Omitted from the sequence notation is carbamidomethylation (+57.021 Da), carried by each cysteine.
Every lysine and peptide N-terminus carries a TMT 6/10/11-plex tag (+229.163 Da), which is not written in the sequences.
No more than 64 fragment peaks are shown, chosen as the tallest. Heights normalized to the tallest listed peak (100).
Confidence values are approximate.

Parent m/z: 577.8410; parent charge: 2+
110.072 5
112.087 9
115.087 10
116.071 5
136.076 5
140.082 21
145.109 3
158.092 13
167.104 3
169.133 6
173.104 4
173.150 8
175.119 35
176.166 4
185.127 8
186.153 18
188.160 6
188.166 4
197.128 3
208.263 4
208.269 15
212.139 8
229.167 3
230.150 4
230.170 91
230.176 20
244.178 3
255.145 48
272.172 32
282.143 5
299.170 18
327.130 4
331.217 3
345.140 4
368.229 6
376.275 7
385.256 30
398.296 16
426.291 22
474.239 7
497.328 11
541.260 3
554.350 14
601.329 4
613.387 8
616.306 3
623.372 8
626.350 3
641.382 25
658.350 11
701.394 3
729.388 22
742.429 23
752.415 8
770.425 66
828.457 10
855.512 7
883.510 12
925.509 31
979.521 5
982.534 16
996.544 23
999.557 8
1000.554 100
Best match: PVAGSELPR
Probability: 99%
Modified residues: only the fixed ones
Calculated mass: 1153.6658 Da
Precursor mass error: +1.4 ppm
Species: Homo sapiens
Neutral mass: 1153.667 Da
Order not fixed by the main ion series: none
Peak assignments: 230.170 [whole tag], 770.425 [b6], 255.145 [y2-NH3], 175.119 [y1], 272.172 [y2], 385.256 [y3], 641.382 [b5], 742.429 [a6], 729.388 [y7], 426.291 [b2], 398.296 [a2], 554.350 [b4], 158.092 [y1-NH3], 883.510 [b7], 658.350 [y6], 497.328 [b3], 828.457 [y8], 112.087 [imm R-NH3], 752.415 [b6-H2O], 623.372 [b5-H2O], 613.387 [a5], 855.512 [a7], 368.229 [y3-NH3], 601.329 [y5], 345.140 [int(AGSE)]

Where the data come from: The sample was prepared from Homo sapiens. The sample: run type: fraction series; material: cells; fraction: 3. The peptides result from digestion with trypsin. Fragmentation was carried out by HCD, with Q Exactive HF as the instrument.